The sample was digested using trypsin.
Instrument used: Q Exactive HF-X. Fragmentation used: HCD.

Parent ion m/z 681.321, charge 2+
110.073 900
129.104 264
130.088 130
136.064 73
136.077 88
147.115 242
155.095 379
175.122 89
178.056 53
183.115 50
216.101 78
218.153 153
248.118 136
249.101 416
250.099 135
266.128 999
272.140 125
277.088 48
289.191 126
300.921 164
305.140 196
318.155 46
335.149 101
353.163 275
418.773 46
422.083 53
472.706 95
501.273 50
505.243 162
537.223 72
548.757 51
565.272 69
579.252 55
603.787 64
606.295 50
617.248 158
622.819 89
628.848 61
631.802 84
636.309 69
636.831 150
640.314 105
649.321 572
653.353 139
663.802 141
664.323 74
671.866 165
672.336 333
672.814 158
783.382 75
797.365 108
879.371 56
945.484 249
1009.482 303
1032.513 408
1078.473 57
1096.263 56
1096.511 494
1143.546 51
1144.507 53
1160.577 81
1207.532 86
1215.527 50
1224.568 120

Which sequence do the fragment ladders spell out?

Precursor neutral mass is 1360.627 Da (m/z 681.321, charge state 2+).

y ladder as read from the C-terminus, with water plus a proton (19.018) as the base:
y1 147.115: +128.097 = K
y2 218.153: +71.038 = A
y3 289.191: +71.038 = A
y5 565.272: +276.081 = a gap that may be E + M(+15.99) (this step gives no order)
y6 636.309: +71.037 = A
y7 783.382: +147.073 = F
y9 1009.482: +226.100 = a gap that may be E + P (this step gives no order)
y10 1096.511: +87.029 = S
y11 1224.568: +128.057 = Q
Step from the last y ion to MH+: 137.07 = H

b fragments, read from the N-terminus, starting with one proton (1.007):
b2 266.128: +265.121 = a gap that may be H + Q (this step gives no order)
b3 353.163: +87.035 = S
b5 579.252: +226.089 = a gap that may be E + P (this step gives no order)
b7 797.365: +218.113 = a gap that may be A + F (this step gives no order)
b(n) 1215.527: +418.162 = residues not identified by this step
Gap from the last b ion to MH+ - H2O: 128.10 = K

Sequence with mass gaps: HQS(226.089 Da)FA(276.081 Da)AAK.

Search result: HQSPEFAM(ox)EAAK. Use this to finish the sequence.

- PE: calculated 226.095, observed 226.089
- M(ox)E: calculated 276.078, observed 276.081
The whole peptide comes to 1360.608 Da, against 1360.627 measured.

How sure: 99%
Peak labels:
  110.073 imm. H
  129.104 y1-H2O
  130.088 y1-NH3
  147.115 y1
  216.101 internal QS
  218.153 y2
  248.118 b2-H2O
  249.101 b2-NH3
  266.128 b2
  277.088 internal M(ox)E
  289.191 y3
  335.149 b3-H2O
  353.163 b3
  472.706 b8++
  501.273 y5-CH4SO
  505.243 y9++
  537.223 b9++
  548.757 y10++
  565.272 y5
  579.252 b5
  603.787 y11-H2O++
  636.309 y6
  649.321 parent-CH4SO++
  672.814 parent-NH3++
  783.382 y7
  797.365 b7
  945.484 y9-CH4SO
  1009.482 y9
  1032.513 y10-CH4SO
  1096.511 y10
  1160.577 y11-CH4SO
  1207.532 y11-NH3
  1215.527 b11
  1224.568 y11